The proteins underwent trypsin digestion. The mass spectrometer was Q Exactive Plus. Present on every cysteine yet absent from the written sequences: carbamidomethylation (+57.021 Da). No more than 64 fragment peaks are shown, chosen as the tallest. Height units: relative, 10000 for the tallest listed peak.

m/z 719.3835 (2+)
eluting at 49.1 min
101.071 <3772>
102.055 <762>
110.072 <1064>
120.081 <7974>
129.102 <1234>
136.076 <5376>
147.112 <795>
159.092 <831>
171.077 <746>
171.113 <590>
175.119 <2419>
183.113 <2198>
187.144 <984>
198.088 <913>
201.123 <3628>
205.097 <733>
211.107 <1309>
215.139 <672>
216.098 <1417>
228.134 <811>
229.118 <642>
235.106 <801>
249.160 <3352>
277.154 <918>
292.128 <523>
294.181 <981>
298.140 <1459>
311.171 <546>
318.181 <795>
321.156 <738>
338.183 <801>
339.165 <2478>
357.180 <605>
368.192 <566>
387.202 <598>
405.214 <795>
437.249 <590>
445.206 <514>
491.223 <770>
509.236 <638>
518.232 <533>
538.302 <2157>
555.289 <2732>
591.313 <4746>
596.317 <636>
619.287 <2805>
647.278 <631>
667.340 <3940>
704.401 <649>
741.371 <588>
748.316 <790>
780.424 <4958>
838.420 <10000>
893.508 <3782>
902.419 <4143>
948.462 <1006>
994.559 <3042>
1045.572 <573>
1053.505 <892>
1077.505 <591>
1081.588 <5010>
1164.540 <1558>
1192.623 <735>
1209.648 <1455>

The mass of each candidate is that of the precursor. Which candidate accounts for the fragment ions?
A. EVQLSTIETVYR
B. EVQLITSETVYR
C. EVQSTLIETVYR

EVQSTLIETVYR, option C.

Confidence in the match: secure
What each peak is:
101.071  imm(Q)
102.055  a1
136.076  imm(Y)
175.119  y1
201.123  a2
211.107  b2-H2O
229.118  b2
321.156  y2-NH3
338.183  y2
339.165  b3-H2O
357.180  b3
437.249  y3
538.302  y4
596.317  y10-H2O++
667.340  y5
780.424  y6
893.508  y7
994.559  y8
1081.588  y9
1192.623  y10-NH3
1209.648  y10
Probable second peptide in the scan: LGFSQPWPEAM(+15.99)R [z=2] - b2 171.113, b3 318.181, b4 405.214, y5 619.287, y7 902.419